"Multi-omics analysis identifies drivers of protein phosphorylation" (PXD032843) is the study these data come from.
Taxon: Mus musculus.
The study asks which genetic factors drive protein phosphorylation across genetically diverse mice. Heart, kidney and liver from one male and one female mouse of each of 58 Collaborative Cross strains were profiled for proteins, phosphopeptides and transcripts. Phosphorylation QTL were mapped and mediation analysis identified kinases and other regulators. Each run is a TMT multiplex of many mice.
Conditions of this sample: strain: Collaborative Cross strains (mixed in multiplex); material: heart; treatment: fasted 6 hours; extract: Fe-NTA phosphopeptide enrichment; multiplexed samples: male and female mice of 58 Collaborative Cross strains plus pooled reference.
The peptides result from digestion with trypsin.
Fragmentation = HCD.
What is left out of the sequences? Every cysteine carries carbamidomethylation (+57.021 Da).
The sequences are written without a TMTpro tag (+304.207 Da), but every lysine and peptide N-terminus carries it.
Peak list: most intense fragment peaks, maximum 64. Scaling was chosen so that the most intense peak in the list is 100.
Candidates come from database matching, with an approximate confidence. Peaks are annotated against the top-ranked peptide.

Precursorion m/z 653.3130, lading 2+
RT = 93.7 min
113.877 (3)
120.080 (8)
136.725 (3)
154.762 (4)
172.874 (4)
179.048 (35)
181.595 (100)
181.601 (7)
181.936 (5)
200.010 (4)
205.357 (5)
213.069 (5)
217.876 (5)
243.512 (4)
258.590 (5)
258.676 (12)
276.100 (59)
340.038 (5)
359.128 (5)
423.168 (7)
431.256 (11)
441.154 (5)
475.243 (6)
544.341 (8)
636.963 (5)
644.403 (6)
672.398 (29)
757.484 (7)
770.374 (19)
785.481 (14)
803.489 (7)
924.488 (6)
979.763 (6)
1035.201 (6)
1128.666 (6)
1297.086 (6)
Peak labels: 276.100 y(2), 179.048 y(1), 672.398 b(4)-98, 770.374 b(4), 785.481 b(5)-98, 431.256 b(2)-98, 544.341 b(3)-98, 120.080 immonium F, 423.168 y(3)
Suggested sequence: GS[+79.9663]LQLFPC (99%)
Intensity explained: 44%
Backbone bonds with an ion: 4 of 7
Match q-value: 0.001
Source protein: Obscurin (Obscn, A2AAJ9)
Taxon: Mus musculus
Precursor neutral mass: 1304.611 Da
Termini: one end was not made by the enzyme